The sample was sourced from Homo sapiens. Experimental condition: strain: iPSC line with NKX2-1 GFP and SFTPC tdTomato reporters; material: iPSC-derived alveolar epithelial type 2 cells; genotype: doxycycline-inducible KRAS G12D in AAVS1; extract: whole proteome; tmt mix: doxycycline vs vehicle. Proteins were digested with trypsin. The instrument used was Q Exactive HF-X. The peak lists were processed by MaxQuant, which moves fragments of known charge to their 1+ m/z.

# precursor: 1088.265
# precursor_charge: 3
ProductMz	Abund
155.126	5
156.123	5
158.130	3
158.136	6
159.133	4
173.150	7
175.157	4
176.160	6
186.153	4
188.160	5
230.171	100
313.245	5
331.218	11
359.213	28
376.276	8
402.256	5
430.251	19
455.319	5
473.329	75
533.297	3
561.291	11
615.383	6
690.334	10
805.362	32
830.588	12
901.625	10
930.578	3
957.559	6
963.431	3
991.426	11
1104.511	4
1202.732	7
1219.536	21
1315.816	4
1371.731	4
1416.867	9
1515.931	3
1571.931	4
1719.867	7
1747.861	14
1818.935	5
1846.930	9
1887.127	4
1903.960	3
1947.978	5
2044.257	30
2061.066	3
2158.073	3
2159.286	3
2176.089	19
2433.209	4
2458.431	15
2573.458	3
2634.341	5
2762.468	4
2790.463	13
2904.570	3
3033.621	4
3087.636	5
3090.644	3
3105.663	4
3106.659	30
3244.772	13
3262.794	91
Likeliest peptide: (tmt)-EAMEDGEIDGNK(tmt)VTLDWAK(tmt)PK(tmt) - very high
Mods: a TMT 6/10/11-plex tag on the N-terminus, a TMT 6/10/11-plex tag on K12, a TMT 6/10/11-plex tag on K19 and a TMT 6/10/11-plex tag on K21 | Molecular formula: C133[13C]16H240N30[15N]4O44S | Calculated monoisotopic mass: 3261.7727 Da | Protein: Nucleolin (NCL, P19338) | Protein positions: 628-648 | Neutral mass: 3261.773 Da | Residues whose order the peaks leave open: G6-E7, G10-K12
Assignments: 376.276 y(1)+, 473.329 y(2)+, 830.588 y(3)+, 901.625 y(4)+, 1202.732 y(6)+, 1315.816 y(7)+, 1416.867 y(8)+, 1515.931 y(9)+, 2044.257 y(12)+, 2159.286 y(13)+, 2458.431 y(16)+, 2573.458 y(17)+, 2904.570 y(20)+, 359.213 b(1)+, 430.251 b(2)+, 561.291 b(3)+, 690.334 b(4)+, 805.362 b(5)+, 991.426 b(7)+, 1104.511 b(8)+, 1219.536 b(9)+, 1747.861 b(12)+, 1846.930 b(13)+, 1947.978 b(14)+, 2061.066 b(15)+, 2176.089 b(16)+, 2433.209 b(18)+, 2790.463 b(19)+, 455.319 y(2)-H2O+, 2158.073 b(16)-H2O+, 331.218 a(1)+, 402.256 a(2)+, 533.297 a(3)+, 963.431 a(7)+, 1719.867 a(12)+, 1818.935 a(13)+, 2762.468 a(19)+, 3262.794 precursor+, 615.383 internal-WAK(tmt), 230.171 intact tag